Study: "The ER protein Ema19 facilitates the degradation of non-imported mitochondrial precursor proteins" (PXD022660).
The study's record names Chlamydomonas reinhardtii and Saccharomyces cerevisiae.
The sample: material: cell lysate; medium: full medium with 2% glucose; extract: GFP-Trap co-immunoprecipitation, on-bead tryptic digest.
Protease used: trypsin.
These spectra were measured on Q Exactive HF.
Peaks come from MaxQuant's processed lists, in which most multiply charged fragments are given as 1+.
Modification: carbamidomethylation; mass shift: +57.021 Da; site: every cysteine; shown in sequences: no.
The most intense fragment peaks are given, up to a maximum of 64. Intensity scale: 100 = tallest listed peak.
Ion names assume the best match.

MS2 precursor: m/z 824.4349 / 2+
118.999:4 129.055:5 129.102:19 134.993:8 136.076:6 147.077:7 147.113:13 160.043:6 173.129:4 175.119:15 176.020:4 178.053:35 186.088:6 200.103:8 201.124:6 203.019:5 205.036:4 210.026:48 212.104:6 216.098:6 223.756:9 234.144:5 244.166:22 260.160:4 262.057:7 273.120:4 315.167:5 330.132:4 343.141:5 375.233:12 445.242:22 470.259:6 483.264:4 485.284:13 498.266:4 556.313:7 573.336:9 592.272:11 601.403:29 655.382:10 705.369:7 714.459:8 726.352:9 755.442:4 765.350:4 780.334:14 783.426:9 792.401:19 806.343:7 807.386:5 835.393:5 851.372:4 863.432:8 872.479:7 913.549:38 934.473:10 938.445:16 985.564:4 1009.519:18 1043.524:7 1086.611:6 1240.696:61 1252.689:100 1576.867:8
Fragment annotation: y1 147.113, y2 234.144, y4 445.242, y5 573.336, y8 872.479, y9 985.564, y10 1086.611, b2 186.088, b3 273.120, y1-18 129.102, y5-17 556.313
Likeliest peptide: ANSSTTTLDAIKPNSK
Match confidence: 90%
Alternatives: -
Monoisotopic mass: 1646.8475 Da; Mass error: +4.7 ppm; Intensity explained: 13%; Bond coverage: 9 of 15; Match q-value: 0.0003; Order taken from the database: A1-N2, S4-T6, D9-I11, P13-N14